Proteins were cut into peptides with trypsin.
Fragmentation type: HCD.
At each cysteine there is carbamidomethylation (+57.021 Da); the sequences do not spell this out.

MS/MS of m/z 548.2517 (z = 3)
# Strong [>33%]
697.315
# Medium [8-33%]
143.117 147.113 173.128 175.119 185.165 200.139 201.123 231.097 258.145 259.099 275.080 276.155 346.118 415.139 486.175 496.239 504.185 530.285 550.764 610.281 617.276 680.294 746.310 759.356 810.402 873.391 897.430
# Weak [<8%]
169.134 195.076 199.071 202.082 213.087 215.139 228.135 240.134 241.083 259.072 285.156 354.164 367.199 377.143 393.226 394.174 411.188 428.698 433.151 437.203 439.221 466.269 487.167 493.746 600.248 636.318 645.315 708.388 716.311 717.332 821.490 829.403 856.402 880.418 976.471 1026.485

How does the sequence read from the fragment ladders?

With a charge of 3+, the precursor at m/z 548.2517 amounts to 1641.733 Da as a neutral molecule.

The y series is read from the C-terminus and starts from water plus a proton (19.018):
y1 147.113: +128.095 = K
y2 276.155: +129.042 = E
y3 439.221: +163.066 = Y
y4 496.239: +57.018 = G
y5 610.281: +114.042 = N
y6 697.315: +87.034 = S
y7 810.402: +113.087 = L/I
y8 897.430: +87.028 = S
y9 1026.485: +129.055 = E
Last y ion to whole peptide (MH+): 616.26 = a stretch of undetermined residues

b-ion series, N-terminus onward, starting at 1.007 (a proton):
b2 275.080: +274.073 = a mass that would fit C(+57.02) + N
b3 346.118: +71.038 = A
b4 433.151: +87.033 = S
b5 504.185: +71.034 = A
b6 617.276: +113.091 = L/I
b7 746.310: +129.034 = E

The steps fix {274.073}ASALESLSNGYEK, where a mass stands for residues that they leave open. Any L could be I.

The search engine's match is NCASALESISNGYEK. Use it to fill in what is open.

274.073 = NC(cam) (calculated 274.074)
Its calculated mass is 1641.730 Da, and the precursor gives 1641.733.

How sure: confident
Identified fragments: 147.113 [y1]; 276.155 [y2]; 439.221 [y3]; 496.239 [y4]; 610.281 [y5]; 697.315 [y6]; 810.402 [y7]; 897.430 [y8]; 1026.485 [y9]; 275.080 [b2]; 346.118 [b3]; 433.151 [b4]; 504.185 [b5]; 617.276 [b6]; 746.310 [b7]; 258.145 [y2-H2O]; 680.294 [y6-NH3]; 415.139 [b4-H2O]; 486.175 [b5-H2O]; 487.167 [b5-NH3]; 600.248 [b6-NH3]; 173.128 [int. SI-CO]; 201.123 [int. SI]; 202.082 [int. SN]
Likely interfering peptide: EEIGINLNNDHFAR (3+), giving 175.119 [y1]; 393.226 [y3]; 530.285 [y4]; 759.356 [y6]; 873.391 [y7]